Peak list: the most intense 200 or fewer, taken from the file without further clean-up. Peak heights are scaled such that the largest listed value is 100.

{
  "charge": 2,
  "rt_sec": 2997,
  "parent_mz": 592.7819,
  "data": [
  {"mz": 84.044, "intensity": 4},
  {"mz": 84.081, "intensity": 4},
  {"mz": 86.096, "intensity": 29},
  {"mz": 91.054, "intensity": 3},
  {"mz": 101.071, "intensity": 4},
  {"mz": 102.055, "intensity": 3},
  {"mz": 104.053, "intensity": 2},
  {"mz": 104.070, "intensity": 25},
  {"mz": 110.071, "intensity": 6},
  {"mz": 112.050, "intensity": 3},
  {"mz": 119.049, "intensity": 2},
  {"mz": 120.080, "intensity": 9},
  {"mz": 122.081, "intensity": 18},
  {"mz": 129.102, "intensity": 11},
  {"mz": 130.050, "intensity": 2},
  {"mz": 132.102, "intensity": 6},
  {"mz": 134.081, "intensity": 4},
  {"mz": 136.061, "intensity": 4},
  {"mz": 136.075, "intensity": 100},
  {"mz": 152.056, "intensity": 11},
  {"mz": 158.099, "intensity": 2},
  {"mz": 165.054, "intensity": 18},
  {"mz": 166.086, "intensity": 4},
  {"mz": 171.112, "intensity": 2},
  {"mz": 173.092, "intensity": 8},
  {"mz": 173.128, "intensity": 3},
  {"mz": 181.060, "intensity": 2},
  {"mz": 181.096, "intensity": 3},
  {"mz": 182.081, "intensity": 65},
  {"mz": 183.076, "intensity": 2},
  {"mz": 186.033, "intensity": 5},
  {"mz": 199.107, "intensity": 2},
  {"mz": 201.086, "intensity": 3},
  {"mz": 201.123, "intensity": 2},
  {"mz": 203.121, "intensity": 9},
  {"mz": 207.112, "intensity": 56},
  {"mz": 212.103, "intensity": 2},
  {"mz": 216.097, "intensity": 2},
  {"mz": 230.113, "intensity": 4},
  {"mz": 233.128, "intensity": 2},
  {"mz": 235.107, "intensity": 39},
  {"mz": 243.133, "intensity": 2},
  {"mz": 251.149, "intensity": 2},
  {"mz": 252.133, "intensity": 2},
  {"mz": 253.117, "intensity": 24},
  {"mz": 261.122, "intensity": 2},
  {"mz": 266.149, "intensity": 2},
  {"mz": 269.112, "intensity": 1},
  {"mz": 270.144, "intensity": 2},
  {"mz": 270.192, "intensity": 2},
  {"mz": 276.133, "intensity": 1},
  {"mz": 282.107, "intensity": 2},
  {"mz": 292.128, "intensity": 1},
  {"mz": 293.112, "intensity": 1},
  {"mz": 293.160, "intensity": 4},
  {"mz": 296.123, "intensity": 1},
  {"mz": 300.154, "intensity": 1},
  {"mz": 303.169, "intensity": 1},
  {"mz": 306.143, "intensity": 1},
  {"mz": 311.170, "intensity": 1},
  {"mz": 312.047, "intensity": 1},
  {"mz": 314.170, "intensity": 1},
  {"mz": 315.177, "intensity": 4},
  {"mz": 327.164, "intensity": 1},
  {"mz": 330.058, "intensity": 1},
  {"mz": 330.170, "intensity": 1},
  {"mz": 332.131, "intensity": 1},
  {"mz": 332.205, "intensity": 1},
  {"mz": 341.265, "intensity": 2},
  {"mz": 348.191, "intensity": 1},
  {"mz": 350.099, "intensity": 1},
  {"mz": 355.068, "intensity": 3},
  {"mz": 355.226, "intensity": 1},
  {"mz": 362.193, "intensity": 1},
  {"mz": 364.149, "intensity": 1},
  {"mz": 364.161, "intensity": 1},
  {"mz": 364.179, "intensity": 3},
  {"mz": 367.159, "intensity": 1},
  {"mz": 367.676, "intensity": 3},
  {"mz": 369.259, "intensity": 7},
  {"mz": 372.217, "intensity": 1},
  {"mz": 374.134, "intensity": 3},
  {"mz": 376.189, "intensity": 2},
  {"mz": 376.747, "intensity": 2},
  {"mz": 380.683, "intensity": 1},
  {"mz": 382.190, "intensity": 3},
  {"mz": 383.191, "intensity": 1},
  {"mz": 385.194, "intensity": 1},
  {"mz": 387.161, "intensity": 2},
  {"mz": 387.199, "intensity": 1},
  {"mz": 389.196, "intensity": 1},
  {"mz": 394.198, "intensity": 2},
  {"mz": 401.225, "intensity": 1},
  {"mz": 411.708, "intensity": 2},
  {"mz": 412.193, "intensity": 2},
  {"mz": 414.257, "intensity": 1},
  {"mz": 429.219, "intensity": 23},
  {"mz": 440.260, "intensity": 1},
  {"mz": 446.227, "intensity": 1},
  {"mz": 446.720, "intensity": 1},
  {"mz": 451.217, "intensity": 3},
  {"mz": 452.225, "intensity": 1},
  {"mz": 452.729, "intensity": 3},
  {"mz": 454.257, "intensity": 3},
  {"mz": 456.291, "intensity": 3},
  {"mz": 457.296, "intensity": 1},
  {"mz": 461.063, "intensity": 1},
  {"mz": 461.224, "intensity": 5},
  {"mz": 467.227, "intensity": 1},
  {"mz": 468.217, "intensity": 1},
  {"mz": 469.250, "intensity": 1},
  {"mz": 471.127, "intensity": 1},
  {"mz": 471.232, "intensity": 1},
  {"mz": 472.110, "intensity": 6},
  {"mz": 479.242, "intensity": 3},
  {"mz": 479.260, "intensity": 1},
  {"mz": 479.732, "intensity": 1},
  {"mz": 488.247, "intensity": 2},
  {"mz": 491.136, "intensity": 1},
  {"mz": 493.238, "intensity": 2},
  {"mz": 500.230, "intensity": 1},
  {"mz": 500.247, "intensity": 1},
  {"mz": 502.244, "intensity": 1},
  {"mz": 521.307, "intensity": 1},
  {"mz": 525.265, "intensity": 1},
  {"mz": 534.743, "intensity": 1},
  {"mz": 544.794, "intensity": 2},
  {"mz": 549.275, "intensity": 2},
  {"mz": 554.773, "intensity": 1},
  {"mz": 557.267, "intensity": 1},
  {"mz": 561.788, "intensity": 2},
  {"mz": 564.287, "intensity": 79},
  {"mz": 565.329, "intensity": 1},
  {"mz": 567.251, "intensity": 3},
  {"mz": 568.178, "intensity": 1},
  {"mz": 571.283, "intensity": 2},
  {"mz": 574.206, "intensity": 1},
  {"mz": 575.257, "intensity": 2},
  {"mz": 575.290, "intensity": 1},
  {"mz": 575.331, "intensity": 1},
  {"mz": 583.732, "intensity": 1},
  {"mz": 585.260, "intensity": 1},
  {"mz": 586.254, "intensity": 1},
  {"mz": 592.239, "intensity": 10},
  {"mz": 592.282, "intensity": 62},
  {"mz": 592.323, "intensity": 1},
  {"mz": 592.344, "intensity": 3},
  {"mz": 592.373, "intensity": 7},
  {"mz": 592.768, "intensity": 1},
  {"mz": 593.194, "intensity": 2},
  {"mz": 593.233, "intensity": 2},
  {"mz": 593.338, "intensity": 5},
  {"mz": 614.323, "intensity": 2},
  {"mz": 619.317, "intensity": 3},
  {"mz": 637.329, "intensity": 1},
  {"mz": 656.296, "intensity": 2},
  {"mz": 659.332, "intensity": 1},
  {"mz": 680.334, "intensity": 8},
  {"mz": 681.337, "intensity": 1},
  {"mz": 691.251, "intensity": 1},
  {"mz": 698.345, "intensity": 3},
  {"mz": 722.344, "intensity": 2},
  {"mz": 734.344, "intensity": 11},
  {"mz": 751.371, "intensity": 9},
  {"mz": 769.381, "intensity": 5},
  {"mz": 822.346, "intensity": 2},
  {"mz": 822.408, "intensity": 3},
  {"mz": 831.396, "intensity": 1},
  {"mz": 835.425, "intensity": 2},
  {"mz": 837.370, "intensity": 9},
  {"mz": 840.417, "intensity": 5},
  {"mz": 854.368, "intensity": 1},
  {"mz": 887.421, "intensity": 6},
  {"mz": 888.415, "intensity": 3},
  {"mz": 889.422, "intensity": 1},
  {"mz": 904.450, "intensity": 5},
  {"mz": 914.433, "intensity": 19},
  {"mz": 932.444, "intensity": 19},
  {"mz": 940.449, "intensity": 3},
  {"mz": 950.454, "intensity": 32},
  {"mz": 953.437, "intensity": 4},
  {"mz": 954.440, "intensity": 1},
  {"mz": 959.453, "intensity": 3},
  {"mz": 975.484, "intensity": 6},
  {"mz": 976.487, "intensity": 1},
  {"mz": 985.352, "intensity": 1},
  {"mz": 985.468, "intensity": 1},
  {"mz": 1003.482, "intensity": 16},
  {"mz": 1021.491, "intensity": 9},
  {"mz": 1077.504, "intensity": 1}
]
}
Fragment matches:
182.081	y1 +Y
253.117	y2 +A
451.217	y4 +PT
722.344	y6 +RD
837.370	y7 +D
950.454	y8 +L
1021.491	y9 +A
235.107	b2 +YA
348.191	b3 +L
619.317	b5 +DR
734.344	b6 +D
367.676	b6(2+)
831.396	b7 +P
932.444	b8 +T
1003.482	b9 +A
502.244	b9(2+)
914.433	b8-H2O
985.468	b9-H2O
493.238	b9-H2O(2+)
207.112	a2
904.450	a8
975.484	a9
171.112	internal-PT-CO
173.092	internal-TA
181.096	internal-PT-H2O
199.107	internal-PT
252.133	internal-PTA-H2O
270.144	internal-PTA
300.154	internal-ALD
387.161	internal-DRD
500.247	internal-LDRD
86.096	immonium L/I
136.075	immonium Y
452.225	y4 M+1
976.487	a9 M+1
First choice: YALDRDPTAY [high]
Modified residues: none
Molecular formula: C53H77N13O18
Calculated mass: 1183.5510 Da
Precursor error: -1.4 ppm
Order not shown by the fragments: none

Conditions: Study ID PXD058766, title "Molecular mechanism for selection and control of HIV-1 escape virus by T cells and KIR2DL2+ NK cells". The study covers Homo sapiens and Human immunodeficiency virus 1. HLA class I-peptide complexes immunoprecipitated with W6/32 from infected cells, acid-eluted, RP-HPLC pre-fractionated into odd/even pools; nanoLC C18 60 min gradient, Q Exactive HF-X DDA, HCD. Recorded for this sample: strain: CD4.221-C*12:02; material: B lymphoblastoid cells; treatment: HIV-1 NL4-3 infection; genotype: virus wild type; time: 3 days post infection; extract: HLA class I peptides (W6/32 immunoprecipitation); fraction: even fraction pool. Digestion enzyme: none used.